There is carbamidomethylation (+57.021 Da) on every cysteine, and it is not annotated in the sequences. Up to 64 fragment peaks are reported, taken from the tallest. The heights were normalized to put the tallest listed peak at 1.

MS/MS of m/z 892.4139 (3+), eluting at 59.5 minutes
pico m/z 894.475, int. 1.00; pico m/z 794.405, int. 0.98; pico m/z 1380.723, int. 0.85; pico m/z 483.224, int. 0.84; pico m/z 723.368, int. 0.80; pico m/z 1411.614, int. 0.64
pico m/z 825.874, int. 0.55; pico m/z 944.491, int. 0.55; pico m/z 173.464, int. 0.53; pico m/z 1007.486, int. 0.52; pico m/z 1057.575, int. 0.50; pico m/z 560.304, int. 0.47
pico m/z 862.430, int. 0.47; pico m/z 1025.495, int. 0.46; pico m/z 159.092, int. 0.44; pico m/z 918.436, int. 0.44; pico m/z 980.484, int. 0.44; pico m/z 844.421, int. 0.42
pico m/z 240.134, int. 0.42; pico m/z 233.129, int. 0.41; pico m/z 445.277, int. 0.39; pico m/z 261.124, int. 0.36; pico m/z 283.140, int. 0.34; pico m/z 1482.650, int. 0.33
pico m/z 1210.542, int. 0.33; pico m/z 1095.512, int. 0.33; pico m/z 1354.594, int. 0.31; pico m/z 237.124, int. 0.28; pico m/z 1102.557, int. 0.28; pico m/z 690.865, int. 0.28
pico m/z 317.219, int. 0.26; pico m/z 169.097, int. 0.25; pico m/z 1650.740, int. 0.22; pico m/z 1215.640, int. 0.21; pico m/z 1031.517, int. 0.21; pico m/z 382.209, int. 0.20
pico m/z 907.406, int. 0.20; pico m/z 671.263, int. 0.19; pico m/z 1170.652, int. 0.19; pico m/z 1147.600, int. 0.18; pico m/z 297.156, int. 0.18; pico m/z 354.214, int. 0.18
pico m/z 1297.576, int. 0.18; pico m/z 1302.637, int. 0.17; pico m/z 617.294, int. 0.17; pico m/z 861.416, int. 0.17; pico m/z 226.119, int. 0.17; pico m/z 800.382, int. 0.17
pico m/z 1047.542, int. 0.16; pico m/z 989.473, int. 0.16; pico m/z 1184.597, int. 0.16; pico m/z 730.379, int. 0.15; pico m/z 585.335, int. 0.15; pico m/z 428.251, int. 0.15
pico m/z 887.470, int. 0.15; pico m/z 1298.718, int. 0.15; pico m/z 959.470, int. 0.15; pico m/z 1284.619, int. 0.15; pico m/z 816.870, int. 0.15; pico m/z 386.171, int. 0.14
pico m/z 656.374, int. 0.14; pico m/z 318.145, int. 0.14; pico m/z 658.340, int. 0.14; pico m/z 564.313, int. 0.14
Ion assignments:
imm(W)	159.092
internal PA	169.097
internal PGA	226.119
internal YP-CO	233.129
a2	237.124
internal PAA	240.134
internal YP	261.124
internal GPGA	283.140
internal PAAG	297.156
y3	317.219
internal YGP	318.145
y4-NH3	428.251
y4	445.277
y5	560.304
y6	723.368
y7	794.405
y16-H2O++	816.870
y16++	825.874
b9-H2O	844.421
b9	862.430
y17++	907.406
y8	980.484
b10-H2O	1007.486
b10	1025.495
y9	1095.512
y10	1210.542
y11	1297.576
y12	1354.594
y13	1411.614
y14	1482.650
y16	1650.740
Putative peptide: TYGPGATTIYPAAGGSDDWAYDQGIK
Estimated probability: 99%
Next best: n/a
Mods: none; Precursor error: +0.4 ppm; Bond coverage: 14 of 25; Observed mass: 2674.220 Da

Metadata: Sample conditions: organism: mouse gut microbiome with Escherichia coli spike-in; material: feces peptides spiked with E. coli peptides; treatment: 13C-labeled E. coli peptide spike-in; dose: 2 atom% 13C. The protease used was trypsin. MS2 spectra: HCD, acquired on Orbitrap Fusion.